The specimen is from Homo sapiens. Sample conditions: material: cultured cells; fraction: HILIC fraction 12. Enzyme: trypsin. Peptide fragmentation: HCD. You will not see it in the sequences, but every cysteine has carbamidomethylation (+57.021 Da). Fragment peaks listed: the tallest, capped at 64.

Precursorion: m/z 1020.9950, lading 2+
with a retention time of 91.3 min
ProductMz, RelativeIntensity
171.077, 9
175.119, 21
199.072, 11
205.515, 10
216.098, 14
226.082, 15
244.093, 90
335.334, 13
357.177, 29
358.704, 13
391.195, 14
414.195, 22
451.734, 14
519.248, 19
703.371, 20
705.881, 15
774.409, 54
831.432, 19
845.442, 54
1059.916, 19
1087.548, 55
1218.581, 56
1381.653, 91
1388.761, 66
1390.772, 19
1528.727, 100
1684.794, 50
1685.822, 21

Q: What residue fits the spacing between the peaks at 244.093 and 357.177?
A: The interval measures 113.084 and matches leucine or isoleucine (L/I), residue mass 113.084.

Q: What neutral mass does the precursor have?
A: Result 2039.975 Da; calc: (m/z − 1.00728) × 2.

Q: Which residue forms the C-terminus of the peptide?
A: Residue: arginine (R).

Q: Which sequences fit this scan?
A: NEIGVFYMNQAAALQSER (99%)

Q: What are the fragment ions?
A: 175.119 (y1+), 216.098 (a2+), 226.082 (b2-H2O+), 244.093 (b2+), 357.177 (b3+), 391.195 (y3+), 414.195 (b4+), 519.248 (y4+), 703.371 (y6+), 774.409 (y7+), 845.442 (y8+), 1087.548 (y10+), 1218.581 (y11+), 1381.653 (y12+), 1528.727 (y13+), 1684.794 (y15+)

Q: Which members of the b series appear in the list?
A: b2, b3 and b4.